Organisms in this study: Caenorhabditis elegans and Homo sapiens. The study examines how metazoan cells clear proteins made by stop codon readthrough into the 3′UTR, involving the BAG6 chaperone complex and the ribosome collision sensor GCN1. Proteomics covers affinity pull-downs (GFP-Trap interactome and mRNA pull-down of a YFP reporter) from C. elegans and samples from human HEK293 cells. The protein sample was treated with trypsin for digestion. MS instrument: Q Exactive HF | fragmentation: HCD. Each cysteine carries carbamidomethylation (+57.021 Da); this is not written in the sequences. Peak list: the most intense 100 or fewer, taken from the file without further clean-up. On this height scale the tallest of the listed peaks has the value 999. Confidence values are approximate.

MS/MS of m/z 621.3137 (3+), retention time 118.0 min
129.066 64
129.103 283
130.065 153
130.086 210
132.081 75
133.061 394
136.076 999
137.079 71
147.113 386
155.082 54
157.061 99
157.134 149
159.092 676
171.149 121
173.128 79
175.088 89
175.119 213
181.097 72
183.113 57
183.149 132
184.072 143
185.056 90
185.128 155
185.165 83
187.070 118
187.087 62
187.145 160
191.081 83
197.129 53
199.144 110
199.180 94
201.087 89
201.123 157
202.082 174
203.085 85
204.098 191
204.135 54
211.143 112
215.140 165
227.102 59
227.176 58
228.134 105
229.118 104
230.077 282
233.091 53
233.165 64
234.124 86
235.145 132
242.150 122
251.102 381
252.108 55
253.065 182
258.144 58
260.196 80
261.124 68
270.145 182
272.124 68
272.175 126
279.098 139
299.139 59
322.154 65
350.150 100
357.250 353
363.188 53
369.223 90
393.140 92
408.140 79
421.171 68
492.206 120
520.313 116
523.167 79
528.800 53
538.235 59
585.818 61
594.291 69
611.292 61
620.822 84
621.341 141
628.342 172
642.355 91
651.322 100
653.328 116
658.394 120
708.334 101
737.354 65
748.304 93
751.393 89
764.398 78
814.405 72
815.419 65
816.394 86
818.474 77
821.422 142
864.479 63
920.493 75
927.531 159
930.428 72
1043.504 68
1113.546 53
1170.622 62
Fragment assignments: 129.103 -> y1-H2O; 130.086 -> y1-NH3; 136.076 -> immonium Y; 137.079 -> immonium Y iso1; 147.113 -> y1; 159.092 -> immonium W; 202.082 -> a2; 230.077 -> b2; 260.196 -> y2; 357.250 -> y3; 393.140 -> b3; 520.313 -> y4; 528.800 -> y9++; 585.818 -> y10++; 642.355 -> y11++; 818.474 -> y7; 1170.622 -> y10
Plausible peptides:
1. NDYWINTHNAIYPLK (0.99)
Molecular formula: C87H124N22O24 | Calculated mass: 1860.9159 Da | Share of listed intensity explained: 32% | Bonds covered: 10 of 14 | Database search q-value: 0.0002 | Protein match: Dipeptidyl Peptidase Four (IV) family (dpf-3, H2KZK7) | Protein's organism: Caenorhabditis elegans | Precursor neutral mass: 1860.919 Da | Stretches of unproven order: N1-D2, T7-H8, N9-I11